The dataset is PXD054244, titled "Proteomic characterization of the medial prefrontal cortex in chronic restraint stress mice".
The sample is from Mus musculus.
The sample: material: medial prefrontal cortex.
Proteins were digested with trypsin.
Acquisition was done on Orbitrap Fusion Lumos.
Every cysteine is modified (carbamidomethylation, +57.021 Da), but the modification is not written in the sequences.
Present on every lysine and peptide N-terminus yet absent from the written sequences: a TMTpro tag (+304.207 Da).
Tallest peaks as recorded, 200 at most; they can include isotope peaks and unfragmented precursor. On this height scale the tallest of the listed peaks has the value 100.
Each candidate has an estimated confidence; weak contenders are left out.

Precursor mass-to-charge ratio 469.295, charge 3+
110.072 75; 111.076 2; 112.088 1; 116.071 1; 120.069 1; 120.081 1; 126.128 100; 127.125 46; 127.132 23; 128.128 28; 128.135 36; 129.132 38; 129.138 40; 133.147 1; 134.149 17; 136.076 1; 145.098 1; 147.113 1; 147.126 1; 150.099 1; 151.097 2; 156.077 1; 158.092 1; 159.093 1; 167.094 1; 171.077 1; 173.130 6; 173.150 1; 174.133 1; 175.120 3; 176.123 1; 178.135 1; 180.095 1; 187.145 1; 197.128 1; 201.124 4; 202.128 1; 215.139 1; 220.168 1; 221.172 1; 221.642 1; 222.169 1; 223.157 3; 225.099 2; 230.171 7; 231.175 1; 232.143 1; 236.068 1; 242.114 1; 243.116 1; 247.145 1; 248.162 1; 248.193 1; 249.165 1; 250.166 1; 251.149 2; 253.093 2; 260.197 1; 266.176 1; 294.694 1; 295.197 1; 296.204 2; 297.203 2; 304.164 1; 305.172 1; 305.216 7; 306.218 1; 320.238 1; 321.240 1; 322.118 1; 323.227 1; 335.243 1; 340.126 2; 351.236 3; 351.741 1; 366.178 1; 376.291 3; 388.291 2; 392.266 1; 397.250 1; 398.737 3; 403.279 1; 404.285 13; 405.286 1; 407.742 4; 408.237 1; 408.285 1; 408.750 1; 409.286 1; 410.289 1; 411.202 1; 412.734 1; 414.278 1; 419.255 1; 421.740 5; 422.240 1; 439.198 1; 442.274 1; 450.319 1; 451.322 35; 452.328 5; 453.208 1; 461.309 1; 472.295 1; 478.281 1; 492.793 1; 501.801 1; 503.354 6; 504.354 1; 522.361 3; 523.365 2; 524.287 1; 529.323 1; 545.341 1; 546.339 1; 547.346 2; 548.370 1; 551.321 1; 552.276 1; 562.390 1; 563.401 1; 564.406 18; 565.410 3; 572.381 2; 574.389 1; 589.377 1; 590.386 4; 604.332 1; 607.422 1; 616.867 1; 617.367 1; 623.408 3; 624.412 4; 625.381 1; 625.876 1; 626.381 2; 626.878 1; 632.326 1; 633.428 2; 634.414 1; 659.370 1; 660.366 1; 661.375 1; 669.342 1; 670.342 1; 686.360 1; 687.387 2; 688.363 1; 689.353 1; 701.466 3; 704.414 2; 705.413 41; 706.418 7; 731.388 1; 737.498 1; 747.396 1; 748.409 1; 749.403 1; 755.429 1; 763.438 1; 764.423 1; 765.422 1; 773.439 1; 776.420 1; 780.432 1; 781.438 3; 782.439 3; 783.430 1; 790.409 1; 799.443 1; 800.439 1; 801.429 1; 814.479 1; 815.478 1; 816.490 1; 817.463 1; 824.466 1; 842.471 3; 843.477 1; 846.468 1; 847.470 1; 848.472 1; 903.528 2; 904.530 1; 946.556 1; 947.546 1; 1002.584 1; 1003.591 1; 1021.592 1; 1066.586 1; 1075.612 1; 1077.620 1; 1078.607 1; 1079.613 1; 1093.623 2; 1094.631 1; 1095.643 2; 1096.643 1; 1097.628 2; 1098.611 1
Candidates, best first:
- VVSDHLK - very high, 99%
Intensity explained: 80%; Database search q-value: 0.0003; From protein: Protein phosphatase 1E (Ppm1e, Q80TL0); Protein positions: 446-452; Organism: Mus musculus; Measured neutral mass: 1404.863 Da; Order not shown by the fragments: none
Ions assigned: reporter ion = 126.128 | immonium H = 110.072 | reporter ion = 127.125 | b4 = 705.413 | reporter ion = 129.138 | reporter ion = 129.132 | reporter ion = 128.135 | y1 = 451.322 | reporter ion = 128.128 | reporter ion = 127.132 | y2 = 564.406 | reporter ion = 134.149 | b1 = 404.285 | intact tag = 305.216 | b4 M+1 = 706.418 | b2 = 503.354 | y1 M+1 = 452.328 | b5++ = 421.740 | b3 = 590.386 | y2 M+1 = 565.410 | a1 = 376.291 | b5 = 842.471 | internal HL-CO = 223.157 | y3++ = 351.236 | y3 = 701.466 | internal HL = 251.149 | immonium H M+1 = 111.076 | internal SDH = 340.126 | y5 = 903.528 | internal DH-CO = 225.099 | b3-H2O = 572.381 | internal DH = 253.093 | b5++ M+1 = 422.240 | internal VSDH = 439.198 | a5 = 814.479 | b1 M+1 = 405.286 | b5-H2O++ = 412.734 | reporter ion = 133.147 | b5-H2O = 824.466 | b2 M+1 = 504.354 | y6++ = 501.801 | internal SDH-H2O = 322.118 | b5 M+1 = 843.477 | internal SDHL = 453.208 | y4 = 816.490 | y3++ M+1 = 351.741 | y5 M+1 = 904.530 | intact tag M+1 = 306.218 | a3 = 562.390 | internal DHL = 366.178 | b6++ = 478.281 | y6-H2O++ = 492.793 | a5 M+1 = 815.478